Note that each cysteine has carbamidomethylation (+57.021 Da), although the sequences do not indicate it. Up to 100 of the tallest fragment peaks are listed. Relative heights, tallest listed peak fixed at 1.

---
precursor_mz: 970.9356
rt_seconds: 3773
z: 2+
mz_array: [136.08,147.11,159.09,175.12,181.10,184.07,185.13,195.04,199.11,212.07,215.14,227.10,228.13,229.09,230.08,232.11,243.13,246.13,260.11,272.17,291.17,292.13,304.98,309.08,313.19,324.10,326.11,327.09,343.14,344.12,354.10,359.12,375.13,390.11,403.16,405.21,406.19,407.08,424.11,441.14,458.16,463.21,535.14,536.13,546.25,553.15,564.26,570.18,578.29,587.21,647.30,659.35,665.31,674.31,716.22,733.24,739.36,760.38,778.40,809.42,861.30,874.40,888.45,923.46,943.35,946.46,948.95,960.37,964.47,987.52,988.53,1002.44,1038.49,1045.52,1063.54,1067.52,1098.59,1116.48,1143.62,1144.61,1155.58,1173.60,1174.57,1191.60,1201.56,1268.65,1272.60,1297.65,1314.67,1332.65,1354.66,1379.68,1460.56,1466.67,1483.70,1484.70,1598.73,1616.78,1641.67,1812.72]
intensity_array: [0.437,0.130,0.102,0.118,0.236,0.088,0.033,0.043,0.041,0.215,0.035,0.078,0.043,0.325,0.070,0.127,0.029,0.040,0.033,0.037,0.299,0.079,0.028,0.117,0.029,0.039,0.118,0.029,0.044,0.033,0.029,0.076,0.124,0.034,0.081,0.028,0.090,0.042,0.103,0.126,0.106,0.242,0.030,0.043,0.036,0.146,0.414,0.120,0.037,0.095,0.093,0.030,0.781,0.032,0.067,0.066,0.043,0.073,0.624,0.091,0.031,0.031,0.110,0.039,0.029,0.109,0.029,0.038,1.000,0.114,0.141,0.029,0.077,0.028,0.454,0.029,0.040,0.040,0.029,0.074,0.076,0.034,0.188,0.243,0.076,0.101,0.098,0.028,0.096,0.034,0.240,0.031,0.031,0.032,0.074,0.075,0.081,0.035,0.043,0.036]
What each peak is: 147.11 (y1 +K), 291.17 (y3 +GS), 406.19 (y4 +D), 463.21 (y5 +G), 564.26 (y6 +T), 665.31 (y7 +T), 778.40 (y8 +L), 964.47 (y9 +W), 1063.54 (y10 +V), 1191.60 (y11 +Q), 1354.66 (y12 +Y), 1483.70 (y13 +E), 1598.73 (y14 +D), 229.09 (b2 +NN), 343.14 (b3 +N), 458.16 (b4 +D), 587.21 (b5 +E), 546.25 (y6-H2O), 647.30 (y7-H2O), 760.38 (y8-H2O), 946.46 (y9-H2O), 1173.60 (y11-H2O), 1174.57 (y11-NH3), 1466.67 (y13-NH3), 212.07 (b2-NH3), 326.11 (b3-NH3), 441.14 (b4-NH3), 570.18 (b5-NH3), 733.24 (b6-NH3), 861.30 (b7-NH3), 960.37 (b8-NH3), 215.14 (internal LT), 228.13 (internal QV), 230.08 (internal ND), 292.13 (internal YQ), 344.12 (internal NND), 359.12 (internal NDE), 136.08 (Y immonium), 159.09 (W immonium), 1484.70 (y13 isotope)
Plausible peptides:
  NNNDEYQVWLTTGDGSK (0.99)
Theoretical neutral mass: 1939.8548 Da | Mass error: +1.0 ppm | Intensity explained: 67% | Cleavages seen: 14 of 16 | Termini: one end was not made by the enzyme

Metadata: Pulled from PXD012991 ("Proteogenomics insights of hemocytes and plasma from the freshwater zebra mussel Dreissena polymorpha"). The sample was prepared from Dreissena polymorpha. Proteogenomic study of zebra mussel hemolymph combining RNA-seq-derived protein databases with shotgun proteomics to discover immune proteins in hemocytes and plasma. Four hemolymph-derived protein samples were analysed. Proteolysis: trypsin. Acquired on Q Exactive.